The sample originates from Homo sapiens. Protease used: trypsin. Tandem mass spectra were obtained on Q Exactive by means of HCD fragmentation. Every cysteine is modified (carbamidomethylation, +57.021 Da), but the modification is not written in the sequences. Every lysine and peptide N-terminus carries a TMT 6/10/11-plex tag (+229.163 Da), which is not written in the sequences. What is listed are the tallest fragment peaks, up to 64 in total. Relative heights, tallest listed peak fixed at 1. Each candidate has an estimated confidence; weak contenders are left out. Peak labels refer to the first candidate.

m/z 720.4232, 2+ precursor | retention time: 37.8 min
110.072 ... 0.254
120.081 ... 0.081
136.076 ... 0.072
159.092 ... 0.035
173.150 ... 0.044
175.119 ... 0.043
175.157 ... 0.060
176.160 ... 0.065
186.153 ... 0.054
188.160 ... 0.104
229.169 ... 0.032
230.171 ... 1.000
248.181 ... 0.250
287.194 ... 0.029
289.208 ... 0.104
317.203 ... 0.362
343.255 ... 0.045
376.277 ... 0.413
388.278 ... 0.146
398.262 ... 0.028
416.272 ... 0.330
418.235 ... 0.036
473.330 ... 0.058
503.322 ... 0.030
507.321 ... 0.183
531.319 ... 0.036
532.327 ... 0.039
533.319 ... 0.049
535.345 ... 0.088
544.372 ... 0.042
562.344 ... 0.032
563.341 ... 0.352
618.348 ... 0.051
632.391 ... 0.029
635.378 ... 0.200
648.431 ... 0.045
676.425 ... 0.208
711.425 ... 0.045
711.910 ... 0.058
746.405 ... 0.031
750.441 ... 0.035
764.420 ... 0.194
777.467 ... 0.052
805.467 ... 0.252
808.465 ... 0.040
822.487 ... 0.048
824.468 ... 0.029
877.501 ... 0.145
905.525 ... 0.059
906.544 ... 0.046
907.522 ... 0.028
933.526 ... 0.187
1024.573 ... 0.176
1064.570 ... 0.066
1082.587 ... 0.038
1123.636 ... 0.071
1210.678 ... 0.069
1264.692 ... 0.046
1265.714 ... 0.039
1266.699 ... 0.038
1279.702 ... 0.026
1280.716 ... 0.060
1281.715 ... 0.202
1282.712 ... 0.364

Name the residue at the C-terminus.
K (lysine).

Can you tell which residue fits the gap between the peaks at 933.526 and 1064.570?
A residue mass of 131.040, that of methionine (M), matches the observed gap of 131.044.

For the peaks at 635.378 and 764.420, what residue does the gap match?
For a gap of 129.042, the match is glutamate (E), with residue mass 129.043.

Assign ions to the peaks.
376.28 = y1 +K | 507.32 = y2 +M | 635.38 = y3 +Q | 764.42 = y4 +E | 877.50 = y5 +L | 1024.57 = y6 +F | 1123.64 = y7 +V | 317.20 = b1 +S | 416.27 = b2 +V | 563.34 = b3 +F | 676.43 = b4 +L | 805.47 = b5 +E | 933.53 = b6 +Q | 1064.57 = b7 +M | 618.35 = y3-NH3 | 746.41 = y4-H2O | 398.26 = b2-H2O | 289.21 = a1 | 388.28 = a2 | 535.35 = a3 | 648.43 = a4 | 711.91 = parent-NH3(2+) | 120.08 = imm F | 230.17 = cleaved tag

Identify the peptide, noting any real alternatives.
{"SVFLEQMK": "confident"}

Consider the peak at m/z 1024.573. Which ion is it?
Ion y6 is the peak at m/z 1024.573: the last 6 residues (FLEQMK), charge 1+.

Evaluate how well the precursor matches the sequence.
The computed m/z is 720.4203; the error is therefore +4.1 ppm.

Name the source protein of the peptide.
eIF5-mimic protein 2 (BZW1, Q7L1Q6), residues 391 to 398.